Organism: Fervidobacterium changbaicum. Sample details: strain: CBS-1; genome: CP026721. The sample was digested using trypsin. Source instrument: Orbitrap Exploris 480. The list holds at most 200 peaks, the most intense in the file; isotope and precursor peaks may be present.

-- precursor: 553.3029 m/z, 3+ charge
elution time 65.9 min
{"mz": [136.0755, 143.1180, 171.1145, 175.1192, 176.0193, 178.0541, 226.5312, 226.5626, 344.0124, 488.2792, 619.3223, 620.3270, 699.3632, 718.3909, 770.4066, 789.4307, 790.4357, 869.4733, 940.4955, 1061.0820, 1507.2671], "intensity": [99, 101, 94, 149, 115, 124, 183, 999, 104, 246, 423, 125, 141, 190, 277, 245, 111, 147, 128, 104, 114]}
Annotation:
m/z 175.1192: y1 +R
m/z 488.2792: y4 +ALE
m/z 619.3223: y5 +M
m/z 718.3909: y6 +V
m/z 789.4307: y7 +A
m/z 699.3632: b7
m/z 770.4066: b8 +A
m/z 869.4733: b9 +V
m/z 940.4955: b10 +A
m/z 143.1180: int AV-28
m/z 171.1145: int AV
m/z 620.3270: y5+i
m/z 790.4357: y7+i
Peptide call: KIAEEAGAVAVMALER
Confidence: 90%
PTMs: none
Matched intensity: 56%
Source protein: Pyridoxal 5'-phosphate synthase subunit PdxS (pdxS, A0ABX5QT63)
Residues: 31-46
Neutral mass: 1656.887 Da
Stretches of unproven order: K1-G7, A13-E15